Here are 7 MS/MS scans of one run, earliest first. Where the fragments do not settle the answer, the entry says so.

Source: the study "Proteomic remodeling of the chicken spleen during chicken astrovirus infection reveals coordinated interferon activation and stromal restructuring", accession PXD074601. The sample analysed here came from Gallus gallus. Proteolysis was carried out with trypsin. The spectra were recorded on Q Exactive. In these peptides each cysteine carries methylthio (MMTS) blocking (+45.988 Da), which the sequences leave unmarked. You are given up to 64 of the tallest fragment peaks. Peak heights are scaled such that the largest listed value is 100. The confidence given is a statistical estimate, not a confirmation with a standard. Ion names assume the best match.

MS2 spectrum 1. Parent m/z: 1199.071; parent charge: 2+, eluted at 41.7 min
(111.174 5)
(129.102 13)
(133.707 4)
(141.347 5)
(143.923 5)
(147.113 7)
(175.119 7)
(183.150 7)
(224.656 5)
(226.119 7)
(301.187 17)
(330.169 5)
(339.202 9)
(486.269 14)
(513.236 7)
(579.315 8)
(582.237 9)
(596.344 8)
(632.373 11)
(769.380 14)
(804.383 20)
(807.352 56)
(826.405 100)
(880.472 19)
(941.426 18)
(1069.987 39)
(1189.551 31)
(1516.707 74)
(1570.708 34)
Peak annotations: 826.405 is y9, 1069.987 is y22^2, 1570.708 is b15, 1189.551 is precursor-H2O^2, 941.426 is y10, 301.187 is y3, 486.269 is y5, 769.380 is y8, 129.102 is y1-H2O, 339.202 is internal PLQ, 579.315 is b5-NH3, 596.344 is b5, 147.113 is y1
Peptide matches:
#1 KEPLQGQSGNELSSN(+0.98)GPGEGQGPK selected as M+1 (90%)

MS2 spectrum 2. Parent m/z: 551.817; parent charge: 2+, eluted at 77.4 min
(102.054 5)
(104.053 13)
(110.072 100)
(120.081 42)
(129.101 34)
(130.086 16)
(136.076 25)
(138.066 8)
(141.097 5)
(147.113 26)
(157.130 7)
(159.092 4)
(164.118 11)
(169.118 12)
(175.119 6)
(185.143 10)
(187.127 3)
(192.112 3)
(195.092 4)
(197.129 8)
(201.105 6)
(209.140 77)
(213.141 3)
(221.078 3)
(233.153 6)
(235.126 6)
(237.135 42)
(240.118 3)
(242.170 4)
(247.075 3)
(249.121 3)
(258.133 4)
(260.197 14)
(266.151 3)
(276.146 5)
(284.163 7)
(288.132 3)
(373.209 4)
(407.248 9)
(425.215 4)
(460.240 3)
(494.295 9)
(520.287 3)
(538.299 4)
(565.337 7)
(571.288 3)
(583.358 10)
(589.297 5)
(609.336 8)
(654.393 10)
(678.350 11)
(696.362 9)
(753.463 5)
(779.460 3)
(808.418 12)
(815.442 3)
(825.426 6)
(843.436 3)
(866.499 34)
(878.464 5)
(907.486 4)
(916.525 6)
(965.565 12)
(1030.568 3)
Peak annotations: 110.072 is imm(H), 209.140 is a2, 120.081 is imm(F), 237.135 is b2, 129.101 is y1-H2O, 866.499 is y8, 147.113 is y1, 130.086 is y1-NH3, 260.197 is y2, 965.565 is y9, 678.350 is b7-H2O, 494.295 is y4, 696.362 is b7, 609.336 is b6, 565.337 is y5, 825.426 is b8-H2O, 538.299 is b5, 425.215 is b4, 373.209 is internal STIA, 779.460 is y7, 520.287 is b5-H2O, 843.436 is b8, 815.442 is a8
Peptide matches:
#1 HVSTIASFLK (99%)
Protein match: Drebrin like (DBNL, A0A8V0Z2V6) | Taxon: Gallus gallus | Termini: one end was not made by the enzyme

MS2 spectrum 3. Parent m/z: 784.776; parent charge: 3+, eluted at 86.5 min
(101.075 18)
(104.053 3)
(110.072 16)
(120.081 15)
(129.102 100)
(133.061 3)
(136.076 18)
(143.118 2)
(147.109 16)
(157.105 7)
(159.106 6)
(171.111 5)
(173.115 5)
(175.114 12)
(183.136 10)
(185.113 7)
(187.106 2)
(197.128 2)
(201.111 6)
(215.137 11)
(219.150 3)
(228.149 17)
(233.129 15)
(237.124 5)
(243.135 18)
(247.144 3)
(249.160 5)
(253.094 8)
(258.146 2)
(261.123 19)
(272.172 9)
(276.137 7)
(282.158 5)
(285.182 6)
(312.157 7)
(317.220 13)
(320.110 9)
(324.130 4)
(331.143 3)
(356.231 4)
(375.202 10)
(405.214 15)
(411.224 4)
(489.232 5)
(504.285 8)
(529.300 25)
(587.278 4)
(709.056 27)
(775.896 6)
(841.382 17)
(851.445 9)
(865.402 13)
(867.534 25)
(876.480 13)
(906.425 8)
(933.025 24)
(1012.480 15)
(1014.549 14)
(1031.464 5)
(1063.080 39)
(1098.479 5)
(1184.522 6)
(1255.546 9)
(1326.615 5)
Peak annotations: 129.102 is y1-H2O, 1063.080 is y19^2, 709.056 is y19^3, 867.534 is y8, 529.300 is y5, 933.025 is y17^2, 136.076 is imm(Y), 1014.549 is y18^2, 876.480 is y16^2, 317.220 is y3, 489.232 is internal PYID
Peptide matches:
#1 KVPYIDEEGNLVKPLKPN(+0.98)GIK (85%)
Protein match: UDP-N-acetylglucosamine pyrophosphorylase 1 like 1 (UAP1L1, A0A8V1AFW1) | Taxon: Gallus gallus

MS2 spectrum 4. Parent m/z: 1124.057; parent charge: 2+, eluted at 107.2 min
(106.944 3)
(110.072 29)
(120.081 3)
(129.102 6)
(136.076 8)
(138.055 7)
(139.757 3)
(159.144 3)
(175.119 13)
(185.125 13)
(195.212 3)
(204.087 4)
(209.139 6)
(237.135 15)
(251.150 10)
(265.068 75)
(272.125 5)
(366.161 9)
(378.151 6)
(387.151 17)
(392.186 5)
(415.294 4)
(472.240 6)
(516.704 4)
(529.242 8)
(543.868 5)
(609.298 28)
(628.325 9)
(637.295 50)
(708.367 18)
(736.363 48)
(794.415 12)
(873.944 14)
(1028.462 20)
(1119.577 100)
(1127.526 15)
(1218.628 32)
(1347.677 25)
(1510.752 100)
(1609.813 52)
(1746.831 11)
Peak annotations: 1119.577 is y9, 1510.752 is y12, 1609.813 is y13, 637.295 is b6, 736.363 is b7, 110.072 is imm(H), 609.298 is a6, 1347.677 is y11, 1028.462 is b9, 708.367 is a7, 387.151 is b4, 1127.526 is b10, 237.135 is internal HV, 873.944 is y14^2, 175.119 is y1, 794.415 is y6, 251.150 is internal LH, 136.076 is imm(Y), 529.242 is internal HVYE, 209.139 is internal HV-CO, 272.125 is b3
Peptide matches:
#1 DGVDLHVYEVPVEYQTVQR selected as M+1 (99%)
Protein match: Pyroglutamyl-peptidase I (PGPEP1, A0A8V1A8F9) | Taxon: Gallus gallus

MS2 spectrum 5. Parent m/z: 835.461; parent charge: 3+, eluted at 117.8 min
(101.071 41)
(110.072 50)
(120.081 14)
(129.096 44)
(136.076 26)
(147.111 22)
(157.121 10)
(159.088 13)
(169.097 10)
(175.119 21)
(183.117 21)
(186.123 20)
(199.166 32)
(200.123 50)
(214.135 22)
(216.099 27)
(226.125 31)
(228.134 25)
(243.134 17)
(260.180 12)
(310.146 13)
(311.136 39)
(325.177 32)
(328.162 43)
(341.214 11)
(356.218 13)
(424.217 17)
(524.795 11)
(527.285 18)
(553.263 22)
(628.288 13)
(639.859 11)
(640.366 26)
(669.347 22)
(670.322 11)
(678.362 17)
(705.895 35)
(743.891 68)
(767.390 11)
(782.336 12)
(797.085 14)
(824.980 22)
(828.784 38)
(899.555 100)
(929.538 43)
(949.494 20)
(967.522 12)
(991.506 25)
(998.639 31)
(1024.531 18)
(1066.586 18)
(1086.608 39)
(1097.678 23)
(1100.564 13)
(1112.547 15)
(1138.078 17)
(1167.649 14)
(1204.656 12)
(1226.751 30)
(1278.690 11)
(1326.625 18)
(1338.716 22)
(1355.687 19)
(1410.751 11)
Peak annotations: 110.072 is imm(H), 929.538 is y8, 101.071 is imm(Q), 828.784 is precursor-H2O^3, 669.347 is y12-H2O^2, 175.119 is y1, 1355.687 is y12, 1066.586 is y9, 1024.531 is y18^2, 678.362 is y12^2, 1167.649 is y10, 356.218 is b3, 1204.656 is b11, 967.522 is y17^2, 524.795 is y9-H2O^2
Peptide matches:
#1 ILEVNHQSLLGMTHTEAVQILR selected as M+2 (90%)
Protein match: Protein scribble homolog (SCRIB, A0A8V0XTC7) | Taxon: Gallus gallus

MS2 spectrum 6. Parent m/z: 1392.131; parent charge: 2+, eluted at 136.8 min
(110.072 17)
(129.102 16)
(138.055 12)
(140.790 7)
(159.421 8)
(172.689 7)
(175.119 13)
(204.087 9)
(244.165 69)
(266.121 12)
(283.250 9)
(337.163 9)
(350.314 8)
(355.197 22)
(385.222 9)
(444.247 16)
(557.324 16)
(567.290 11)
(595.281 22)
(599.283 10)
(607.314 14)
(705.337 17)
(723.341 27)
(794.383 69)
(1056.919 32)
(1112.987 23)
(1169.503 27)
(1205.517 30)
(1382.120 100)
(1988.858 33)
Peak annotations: 794.383 is b8, 244.165 is y2, 1988.858 is y17, 1056.919 is b19^2, 1205.517 is b22^2, 723.341 is b7, 355.197 is y3-H2O, 595.281 is b5, 705.337 is b7-H2O, 110.072 is imm(H), 557.324 is y5, 129.102 is y1-H2O, 444.247 is y4, 567.290 is a5, 337.163 is internal AHGA
Peptide matches:
#1 EKEAHGAAPEEELDECEQALLAEPK selected as M+1 (90%)

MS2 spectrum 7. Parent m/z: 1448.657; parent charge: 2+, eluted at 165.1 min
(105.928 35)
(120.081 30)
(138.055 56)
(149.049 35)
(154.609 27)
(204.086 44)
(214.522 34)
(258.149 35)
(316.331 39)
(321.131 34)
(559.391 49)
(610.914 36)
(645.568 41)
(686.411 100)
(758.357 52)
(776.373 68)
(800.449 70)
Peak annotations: 686.411 is y6, 800.449 is y7, 258.149 is y2-H2O, 120.081 is imm(F)
Peptide matches:
#1 MAEDLGSLGCFWTQGEWHNPLSLEK selected as M+2 (60%)